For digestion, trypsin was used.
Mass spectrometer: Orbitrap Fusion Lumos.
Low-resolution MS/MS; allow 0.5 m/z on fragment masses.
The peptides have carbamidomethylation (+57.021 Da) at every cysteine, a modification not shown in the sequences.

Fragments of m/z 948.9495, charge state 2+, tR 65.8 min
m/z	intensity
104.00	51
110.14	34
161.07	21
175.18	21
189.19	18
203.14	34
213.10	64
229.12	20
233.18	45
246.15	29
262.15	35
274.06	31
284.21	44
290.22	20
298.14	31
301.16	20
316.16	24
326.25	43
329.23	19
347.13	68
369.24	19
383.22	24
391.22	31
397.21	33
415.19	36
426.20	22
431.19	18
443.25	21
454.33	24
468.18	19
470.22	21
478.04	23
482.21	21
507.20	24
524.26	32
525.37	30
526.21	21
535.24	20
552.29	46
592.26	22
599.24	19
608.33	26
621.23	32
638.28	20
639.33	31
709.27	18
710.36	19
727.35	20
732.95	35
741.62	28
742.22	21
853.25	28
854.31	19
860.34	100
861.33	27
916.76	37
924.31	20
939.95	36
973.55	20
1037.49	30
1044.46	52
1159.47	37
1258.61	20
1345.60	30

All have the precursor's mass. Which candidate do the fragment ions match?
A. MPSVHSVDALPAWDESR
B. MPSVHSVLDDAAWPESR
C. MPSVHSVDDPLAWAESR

Answer A: MPSVHSVDALPAWDESR.

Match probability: 0.99
Matched peaks:
860.34  y7
1044.46  y9
552.29  b5
1159.47  y10
415.19  b4
939.95  prec-H2O++
262.15  y2
110.14  imm. H
397.21  b4-H2O
524.26  a5
621.23  b6-H2O
639.33  b6
391.22  y3
298.14  b3-H2O
1037.49  b10
1345.60  y12
853.25  b8
861.33  y7 M+1
316.16  b3
175.18  y1
535.24  b5-NH3
1258.61  y11
973.55  y8
924.31  b9
229.12  b2
710.36  a7
854.31  b8 M+1